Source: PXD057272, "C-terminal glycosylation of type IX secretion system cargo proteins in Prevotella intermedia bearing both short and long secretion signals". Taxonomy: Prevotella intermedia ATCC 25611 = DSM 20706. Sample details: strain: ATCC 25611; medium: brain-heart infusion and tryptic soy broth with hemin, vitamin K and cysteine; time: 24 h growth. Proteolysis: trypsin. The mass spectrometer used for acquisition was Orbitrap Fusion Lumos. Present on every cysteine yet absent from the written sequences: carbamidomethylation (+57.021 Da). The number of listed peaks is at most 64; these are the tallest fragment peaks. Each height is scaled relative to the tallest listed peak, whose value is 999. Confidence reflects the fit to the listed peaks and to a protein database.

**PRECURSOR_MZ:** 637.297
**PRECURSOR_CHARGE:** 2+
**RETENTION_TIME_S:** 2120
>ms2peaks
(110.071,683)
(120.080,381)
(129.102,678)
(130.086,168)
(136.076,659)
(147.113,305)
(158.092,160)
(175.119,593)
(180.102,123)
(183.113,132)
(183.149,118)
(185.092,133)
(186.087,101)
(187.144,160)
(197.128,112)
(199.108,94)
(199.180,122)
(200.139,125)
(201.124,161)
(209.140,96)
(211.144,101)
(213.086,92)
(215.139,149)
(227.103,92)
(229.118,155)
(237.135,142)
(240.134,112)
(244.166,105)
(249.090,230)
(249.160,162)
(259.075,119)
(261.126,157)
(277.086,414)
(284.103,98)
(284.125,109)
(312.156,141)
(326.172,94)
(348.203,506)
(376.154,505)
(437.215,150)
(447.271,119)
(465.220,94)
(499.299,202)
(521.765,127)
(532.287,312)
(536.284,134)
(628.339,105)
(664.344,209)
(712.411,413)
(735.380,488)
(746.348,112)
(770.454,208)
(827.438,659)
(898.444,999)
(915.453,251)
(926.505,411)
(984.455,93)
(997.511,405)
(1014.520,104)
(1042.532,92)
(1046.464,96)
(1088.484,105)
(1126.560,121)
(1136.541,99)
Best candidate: M[+15.9949]EVYAQVFDR
ID confidence: 99%
Share of listed intensity explained: 40% | Bond coverage: 9 of 9 | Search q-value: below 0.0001 | Observed mass: 1272.579 Da | Residues the ladder does not order: none
Interpreted peaks:
m/z 175.119: y1
m/z 437.215: y3
m/z 536.284: y4
m/z 664.344: y5
m/z 735.380: y6
m/z 898.444: y7
m/z 997.511: y8
m/z 1126.560: y9
m/z 277.086: b2
m/z 376.154: b3
m/z 984.455: b8
m/z 158.092: y1-17
m/z 213.086: b2-64
m/z 259.075: b2-18
m/z 312.156: b3-64
m/z 249.090: a2
m/z 120.080: immonium F
m/z 136.076: immonium Y